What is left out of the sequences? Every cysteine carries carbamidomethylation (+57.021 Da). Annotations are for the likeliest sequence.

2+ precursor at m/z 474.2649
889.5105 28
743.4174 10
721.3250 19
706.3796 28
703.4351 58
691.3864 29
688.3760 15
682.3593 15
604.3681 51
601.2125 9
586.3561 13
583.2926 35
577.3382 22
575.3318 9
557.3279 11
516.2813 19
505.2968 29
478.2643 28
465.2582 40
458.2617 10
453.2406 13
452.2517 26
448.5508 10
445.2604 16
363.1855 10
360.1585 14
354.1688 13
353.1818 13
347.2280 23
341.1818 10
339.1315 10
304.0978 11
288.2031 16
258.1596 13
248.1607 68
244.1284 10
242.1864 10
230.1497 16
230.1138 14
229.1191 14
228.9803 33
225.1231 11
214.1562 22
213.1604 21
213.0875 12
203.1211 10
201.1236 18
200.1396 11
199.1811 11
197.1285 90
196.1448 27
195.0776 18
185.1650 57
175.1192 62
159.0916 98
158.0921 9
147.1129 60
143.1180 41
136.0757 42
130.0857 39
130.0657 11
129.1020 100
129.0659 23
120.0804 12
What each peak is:
- y1 +K, 147.1129
- y2 +T, 248.1607
- y3 +V, 347.2280
- y4 +M, 478.2643
- y5 +V, 577.3382
- y6 +E, 706.3796
- y1-H2O, 129.1020
- y1-NH3, 130.0857
- y2-H2O, 230.1497
- y6-H2O, 688.3760
- b2-NH3, 225.1231
- b3-H2O, 353.1818
- b3-NH3, 354.1688
- b4-H2O, 452.2517
- b5-H2O, 583.2926
- b6-H2O, 682.3593
- a2, 214.1562
- p-H2O++, 465.2582
- internal-EVM, 360.1585
Match: QIEVMVTK
Estimated confidence: 99%
Modified residues: none
Molecular formula: C41H74N10O13S
Calculated mass: 946.5158 Da
Share of listed intensity explained: 36%
Bond coverage: 6 of 7
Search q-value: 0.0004
Observed mass: 946.515 Da
Stretches of unproven order: Q1-I2

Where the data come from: Recorded for this sample: organism: Metallosphaera javensis; material: whole cells; treatment: none (host monoculture). Digestion of the proteins employed trypsin. MS/MS on Orbitrap Exploris 480, fragmentation by HCD.